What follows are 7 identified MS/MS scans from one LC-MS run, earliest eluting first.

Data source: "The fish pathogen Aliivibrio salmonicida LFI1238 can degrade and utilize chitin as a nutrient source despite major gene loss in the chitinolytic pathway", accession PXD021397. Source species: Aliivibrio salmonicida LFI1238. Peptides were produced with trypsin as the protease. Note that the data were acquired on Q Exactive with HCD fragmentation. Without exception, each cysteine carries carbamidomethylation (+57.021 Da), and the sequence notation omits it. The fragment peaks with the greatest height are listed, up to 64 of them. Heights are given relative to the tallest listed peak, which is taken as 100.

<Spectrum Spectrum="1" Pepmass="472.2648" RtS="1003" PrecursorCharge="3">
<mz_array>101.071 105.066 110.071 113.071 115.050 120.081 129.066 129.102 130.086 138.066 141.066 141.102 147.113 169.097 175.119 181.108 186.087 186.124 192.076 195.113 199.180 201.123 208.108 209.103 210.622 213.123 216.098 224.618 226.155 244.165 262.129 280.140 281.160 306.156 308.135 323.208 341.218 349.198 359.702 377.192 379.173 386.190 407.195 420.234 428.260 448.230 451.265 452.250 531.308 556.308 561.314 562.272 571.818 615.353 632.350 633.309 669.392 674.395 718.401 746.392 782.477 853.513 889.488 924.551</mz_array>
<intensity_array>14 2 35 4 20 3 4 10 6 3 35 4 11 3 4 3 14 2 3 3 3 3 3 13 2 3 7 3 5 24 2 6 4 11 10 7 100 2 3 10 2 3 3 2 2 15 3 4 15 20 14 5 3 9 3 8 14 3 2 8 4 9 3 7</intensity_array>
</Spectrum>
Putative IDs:
1. GGAPAHAALLSQPPK (very strong, 99%)
Observed mass: 1413.773 Da
Annotation: Q immonium (101.071); H immonium (110.071); b2 (115.050); int. GA (129.066); y1-H2O (129.102); y1-NH3 (130.086); int. AP-CO (141.102); y1 (147.113); int. AP (169.097); int. AH-CO (181.108); b3 (186.087); int. PP (195.113); int. LS (201.123); int. AH (209.103); int. SQ (216.098); y2-H2O (226.155); y2 (244.165); int. AHA (280.140); int. PAH (306.156); y3-H2O (323.208); y3 (341.218); int. APAH (377.192); int. PAHAA (448.230); y4-H2O (451.265); y4-NH3 (452.250); y10++ (531.308); y5 (556.308); int. PAHAAL (561.314); b7 (562.272); y12++ (615.353); b8 (633.309); y6 (669.392); a9 (718.401); b9 (746.392); y7 (782.477); y8 (853.513); y9 (924.551)

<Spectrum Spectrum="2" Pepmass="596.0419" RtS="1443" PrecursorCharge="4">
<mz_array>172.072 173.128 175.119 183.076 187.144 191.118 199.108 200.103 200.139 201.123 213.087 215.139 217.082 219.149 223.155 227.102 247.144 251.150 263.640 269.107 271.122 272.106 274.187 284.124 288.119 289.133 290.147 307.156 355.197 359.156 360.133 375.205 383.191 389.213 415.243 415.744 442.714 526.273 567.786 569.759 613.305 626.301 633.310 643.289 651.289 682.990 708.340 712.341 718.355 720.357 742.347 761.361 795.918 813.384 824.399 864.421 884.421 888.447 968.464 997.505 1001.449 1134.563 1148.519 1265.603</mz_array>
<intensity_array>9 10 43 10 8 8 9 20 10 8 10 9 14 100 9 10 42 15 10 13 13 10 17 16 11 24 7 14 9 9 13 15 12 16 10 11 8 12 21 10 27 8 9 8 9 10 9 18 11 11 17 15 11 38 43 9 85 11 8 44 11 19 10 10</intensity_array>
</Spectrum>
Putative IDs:
1. VFAQCKPDAVMHLAAESHVDR (very strong, 99%)
Observed mass: 2380.138 Da
Annotation: y1 (175.119); int. AQ (200.103); int. PD (213.087); int. ES (217.082); a2 (219.149); int. HL-CO (223.155); b2 (247.144); int. HL (251.150); y4++ (263.640); int. MH (269.107); int. PDA (284.124); int. AES (288.119); int. CK (289.133); y2 (290.147); y5++ (307.156); int. AAES (359.156); int. AQC (360.133); int. PDAV (383.191); y3 (389.213); y8++ (442.714); y4 (526.273); y10++ (567.786); y5 (613.305); y11++ (633.310); int. PDAVMH (651.289); y19+++ (712.341); y13++ (718.355); y6 (742.347); y20+++ (761.361); y7 (813.384); y15++ (824.399); y8 (884.421); y16++ (888.447); y17++ (968.464); y9 (997.505); y10 (1134.563); y11 (1265.603)

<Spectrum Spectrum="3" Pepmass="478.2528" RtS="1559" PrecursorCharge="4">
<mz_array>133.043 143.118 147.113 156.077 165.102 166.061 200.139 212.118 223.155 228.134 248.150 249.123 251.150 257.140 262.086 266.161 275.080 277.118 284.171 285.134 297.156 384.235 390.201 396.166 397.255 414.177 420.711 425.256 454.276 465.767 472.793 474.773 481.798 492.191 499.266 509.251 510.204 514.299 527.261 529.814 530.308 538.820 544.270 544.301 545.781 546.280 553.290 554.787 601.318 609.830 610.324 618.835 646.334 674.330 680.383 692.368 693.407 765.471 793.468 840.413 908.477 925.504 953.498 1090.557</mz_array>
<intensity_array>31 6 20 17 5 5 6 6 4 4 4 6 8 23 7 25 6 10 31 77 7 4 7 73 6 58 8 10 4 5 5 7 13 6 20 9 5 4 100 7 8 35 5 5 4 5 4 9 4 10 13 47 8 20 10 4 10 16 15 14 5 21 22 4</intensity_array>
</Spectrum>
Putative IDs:
1. HFELFCNLRPAQIHK (very strong, 99%)
Observed mass: 1908.982 Da
Annotation: C(cam) immonium (133.043); y1 (147.113); int. NL-CO (200.139); int. IH-CO (223.155); int. NL (228.134); int. FE-CO (249.123); int. IH (251.150); a2 (257.140); y2-H2O (266.161); int. CN (275.080); int. FE (277.118); y2 (284.171); b2 (285.134); int. PAQ (297.156); int. NLR (384.235); int. FEL (390.201); b3-H2O (396.166); y3 (397.255); b3 (414.177); y7++ (425.256); y8++ (481.798); a4 (499.266); b4-H2O (509.251); b4 (527.261); y9-NH3++ (530.308); y9++ (538.820); y10-NH3++ (610.324); y10++ (618.835); a5 (646.334); b5 (674.330); y11++ (692.368); y6 (693.407)

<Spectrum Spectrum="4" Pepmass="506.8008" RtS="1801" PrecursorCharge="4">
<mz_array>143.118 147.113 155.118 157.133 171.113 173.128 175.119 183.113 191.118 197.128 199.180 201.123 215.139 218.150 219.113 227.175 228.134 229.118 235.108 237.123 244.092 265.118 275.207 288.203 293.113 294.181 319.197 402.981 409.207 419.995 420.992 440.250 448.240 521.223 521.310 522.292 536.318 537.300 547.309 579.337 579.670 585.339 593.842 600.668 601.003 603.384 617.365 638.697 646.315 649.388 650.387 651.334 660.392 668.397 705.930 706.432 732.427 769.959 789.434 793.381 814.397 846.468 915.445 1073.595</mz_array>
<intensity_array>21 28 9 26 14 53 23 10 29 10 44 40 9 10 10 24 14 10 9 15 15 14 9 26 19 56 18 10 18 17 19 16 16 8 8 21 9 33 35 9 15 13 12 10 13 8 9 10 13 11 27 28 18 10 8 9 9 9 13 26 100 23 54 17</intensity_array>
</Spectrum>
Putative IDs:
1. ESKLPLVAIGGINETNIKK (strong, 90%)
Observed mass: 2023.174 Da
Annotation: y1 (147.113); y2 (275.207); b4-H2O (440.250); y10++ (537.300); y11++ (593.842); y5 (603.384); b6-H2O (650.387); b6 (668.397); y6 (732.427); y7 (846.468); y10 (1073.595)
Probably mixed in: LIDQSTAEIVETAK, charge 3, m/z 506.61; its peaks: y2 (218.150); b2 (227.175); y3 (319.197); y4 (448.240); y5 (547.309); y6 (660.392); y7 (789.434)

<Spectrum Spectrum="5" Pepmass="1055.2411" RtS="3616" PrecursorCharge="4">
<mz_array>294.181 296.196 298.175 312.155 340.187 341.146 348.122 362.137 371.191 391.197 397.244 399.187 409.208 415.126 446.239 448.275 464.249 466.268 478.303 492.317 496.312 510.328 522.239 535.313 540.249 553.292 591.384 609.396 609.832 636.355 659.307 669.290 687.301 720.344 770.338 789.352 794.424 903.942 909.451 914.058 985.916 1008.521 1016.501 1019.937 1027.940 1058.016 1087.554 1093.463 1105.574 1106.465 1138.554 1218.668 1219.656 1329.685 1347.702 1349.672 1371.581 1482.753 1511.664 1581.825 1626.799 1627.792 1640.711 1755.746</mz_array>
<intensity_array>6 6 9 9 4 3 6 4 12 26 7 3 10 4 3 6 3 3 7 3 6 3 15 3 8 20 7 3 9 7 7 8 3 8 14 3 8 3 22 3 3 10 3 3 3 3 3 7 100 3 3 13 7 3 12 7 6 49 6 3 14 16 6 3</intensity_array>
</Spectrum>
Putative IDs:
1. EPISMETPIGDDEDSHLGDFIEDNTLELPVDSATSTSLK (strong, 90%)
Observed mass: 4216.935 Da
Annotation: int. PIS (298.175); int. PVD (312.155); b3 (340.187); int. SME (348.122); int. MET (362.137); int. PVDS (399.187); b4-H2O (409.208); y4 (448.275); y5 (535.313); b5-H2O (540.249); y11++ (553.292); y12++ (609.832); y6 (636.355); a6 (659.307); b6-H2O (669.290); b6 (687.301); b7-H2O (770.338); y8 (794.424); y9 (909.451); y10 (1008.521); b19++ (1019.937); y11-H2O (1087.554); b20++ (1093.463); y11 (1105.574); y12 (1218.668); y13-H2O (1329.685); y13 (1347.702)

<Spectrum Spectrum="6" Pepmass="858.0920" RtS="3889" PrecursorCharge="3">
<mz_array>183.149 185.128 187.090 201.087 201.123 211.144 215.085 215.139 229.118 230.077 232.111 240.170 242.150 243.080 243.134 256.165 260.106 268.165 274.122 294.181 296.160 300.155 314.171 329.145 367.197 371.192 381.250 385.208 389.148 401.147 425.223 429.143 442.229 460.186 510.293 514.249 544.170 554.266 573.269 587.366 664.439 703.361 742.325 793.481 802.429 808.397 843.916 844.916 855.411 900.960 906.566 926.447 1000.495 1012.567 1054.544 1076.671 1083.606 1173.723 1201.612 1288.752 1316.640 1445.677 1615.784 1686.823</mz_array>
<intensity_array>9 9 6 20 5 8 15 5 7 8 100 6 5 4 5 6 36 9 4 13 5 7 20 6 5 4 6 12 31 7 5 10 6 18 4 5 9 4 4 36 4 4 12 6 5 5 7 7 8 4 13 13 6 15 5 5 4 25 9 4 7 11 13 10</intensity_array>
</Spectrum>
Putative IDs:
1. CVEALAEIAGIEDFKALGMEMFK (very strong, 99%)
Observed mass: 2571.254 Da
Annotation: int. AL (185.128); int. EA (201.087); int. VE-CO (201.123); int. EI-CO (215.139); int. VE (229.118); a2 (232.111); int. IAG (242.150); int. EI (243.134); int. ALA (256.165); b2 (260.106); y2 (294.181); int. EAL-H2O (296.160); int. VEA (300.155); int. EAL (314.171); int. EIAG (371.192); int. EALA (385.208); b3 (389.148); y3 (425.223); b4 (460.186); y4 (554.266); b5 (573.269); y6 (742.325); y14++ (808.397); y15++ (843.916); y7 (855.411); y8 (926.447); y18++ (1000.495); y9 (1054.544); y10 (1201.612); y11 (1316.640); y12 (1445.677); y14 (1615.784); y15 (1686.823)

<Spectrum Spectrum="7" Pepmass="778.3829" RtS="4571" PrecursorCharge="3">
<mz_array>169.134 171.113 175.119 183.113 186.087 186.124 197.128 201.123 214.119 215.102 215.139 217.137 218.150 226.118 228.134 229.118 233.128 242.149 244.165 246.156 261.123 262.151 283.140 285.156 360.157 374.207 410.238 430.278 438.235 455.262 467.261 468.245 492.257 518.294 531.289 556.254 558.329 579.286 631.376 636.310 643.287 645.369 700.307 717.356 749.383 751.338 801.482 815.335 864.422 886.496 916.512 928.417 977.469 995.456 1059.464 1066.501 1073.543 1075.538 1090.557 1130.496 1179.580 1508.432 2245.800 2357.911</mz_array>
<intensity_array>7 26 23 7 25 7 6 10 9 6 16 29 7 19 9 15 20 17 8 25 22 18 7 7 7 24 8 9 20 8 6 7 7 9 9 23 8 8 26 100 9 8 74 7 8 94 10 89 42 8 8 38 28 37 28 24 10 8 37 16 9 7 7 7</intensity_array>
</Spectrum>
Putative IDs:
1. GIANVDFPYLLAMIDGSFM(+15.99)SR (very strong, 99%)
Observed mass: 2332.127 Da
Annotation: b2 (171.113); y1 (175.119); b3 (242.149); y2 (262.151); int. ANV (285.156); int. DFP (360.157); int. PYL (374.207); b5-NH3 (438.235); b5 (455.262); y4-CH4SO (492.257); y4 (556.254); int. PYLLA (558.329); y5-CH4SO (579.286); y6-CH4SO (636.310); y5 (643.287); y6 (700.307); b7 (717.356); y7-CH4SO (751.338); y7 (815.335); y8-CH4SO (864.422); y8 (928.417); b9 (977.469); y9-CH4SO (995.456); y9 (1059.464); y10-CH4SO (1066.501); b10 (1090.557); y10 (1130.496); y11-CH4SO (1179.580)